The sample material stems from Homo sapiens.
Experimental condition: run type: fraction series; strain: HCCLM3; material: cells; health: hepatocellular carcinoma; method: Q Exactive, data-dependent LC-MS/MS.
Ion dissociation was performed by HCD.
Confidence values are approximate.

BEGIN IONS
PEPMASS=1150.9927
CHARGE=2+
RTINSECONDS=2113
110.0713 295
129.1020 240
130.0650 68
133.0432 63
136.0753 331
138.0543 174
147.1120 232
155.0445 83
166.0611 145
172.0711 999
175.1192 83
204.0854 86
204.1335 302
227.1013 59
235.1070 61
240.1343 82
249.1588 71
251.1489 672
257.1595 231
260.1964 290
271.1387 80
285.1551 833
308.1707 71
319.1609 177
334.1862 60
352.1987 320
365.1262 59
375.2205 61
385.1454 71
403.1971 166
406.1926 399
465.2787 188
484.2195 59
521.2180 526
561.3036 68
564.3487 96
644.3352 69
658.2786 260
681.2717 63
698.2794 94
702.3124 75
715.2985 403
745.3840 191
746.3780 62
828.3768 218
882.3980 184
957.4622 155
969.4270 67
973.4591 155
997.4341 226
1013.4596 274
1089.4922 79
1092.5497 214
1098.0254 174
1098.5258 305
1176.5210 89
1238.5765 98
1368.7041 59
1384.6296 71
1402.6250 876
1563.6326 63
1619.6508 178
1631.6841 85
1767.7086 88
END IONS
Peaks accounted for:
147.1120: y1
204.1335: y2
319.1609: y3
406.1926: y4
521.2180: y5
658.2786: y6
715.2985: y7
828.3768: y8
1013.4596: y10
1176.5210: y11
1402.6250: y13
1619.6508: y15
172.0711: b2
285.1551: b3
129.1020: y1-H2O
698.2794: y7-NH3
155.0445: b2-NH3
257.1595: a3
227.1013: int. PE
235.1070: int. SF
308.1707: int. LGH
365.1262: int. FGC[+57.0215]
110.0713: imm H
133.0432: imm C(cam)
136.0753: imm Y
Call: GNLYSFGC[+57.0215]PEYGQLGHN[+0.9840]SDGK
Assignment confidence: 99%
Lower-ranked matches: nothing close
Formula: C99H141N27O35S; Calculated monoisotopic mass: 2299.9804 Da; Share of listed intensity explained: 58%; Cleavages seen: 14 of 20; Neutral mass: 2299.971 Da; Stretches of unproven order: G1-N2, Y4-F6, G7-C8, P9-E10, G12-Q13